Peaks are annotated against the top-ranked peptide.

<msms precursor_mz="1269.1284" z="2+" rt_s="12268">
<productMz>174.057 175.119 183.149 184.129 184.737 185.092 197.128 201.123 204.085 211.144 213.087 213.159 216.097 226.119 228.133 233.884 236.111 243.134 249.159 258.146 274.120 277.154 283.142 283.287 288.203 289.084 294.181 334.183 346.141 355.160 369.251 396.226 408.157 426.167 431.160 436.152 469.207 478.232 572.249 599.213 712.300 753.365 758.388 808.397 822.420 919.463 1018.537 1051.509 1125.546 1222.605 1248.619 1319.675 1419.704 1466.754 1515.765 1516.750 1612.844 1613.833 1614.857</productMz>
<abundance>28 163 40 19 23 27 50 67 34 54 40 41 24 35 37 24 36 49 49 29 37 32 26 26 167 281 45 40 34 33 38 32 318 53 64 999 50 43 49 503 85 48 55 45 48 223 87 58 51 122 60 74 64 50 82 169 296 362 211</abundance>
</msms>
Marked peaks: y2 +FK 294.18 | y10 1222.61 | y13 +PPV 1515.77 | y13++ 758.39 | y14 +P 1612.84 | b1 +(ac)-M 174.06 | b2 +D 289.08 | b3 +F 436.15 | b4 +Y 599.21 | b5 +I 712.30 | b13++ 808.40 | y2-NH3 277.15 | a3 408.16 | int VP 197.13 | int VT 201.12 | int IN 228.13 | int DFY 426.17
ID: (ac)-MDFYINVPPPVHYLDVTEAFK [almost certain, 99%]
Modified residues: acetylation on the N-terminus
Molecular formula: C121H173N25O33S
Calculated mass: 2536.2348 Da
Matched intensity: 52%
Bonds covered: 10 of 20
Protein match: Dipeptidyl peptidase 3 (G4VG40)
Residues: 1-21

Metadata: The biological material was derived from Schistosoma mansoni. Adult worms perfused from mice at 45 days, fixed in RNAlater, microdissected; sonicated, RapiGest denaturation, reduction/alkylation, trypsin digestion; nano-LC-MS/MS DDA on Q Exactive HF, Orbitrap Fusion (CID/HCD) or Q Exactive (geLC). Conditions of this sample: material: male head; time: adult, 45 days after mouse infection; sex: male. Cleavage enzyme: trypsin.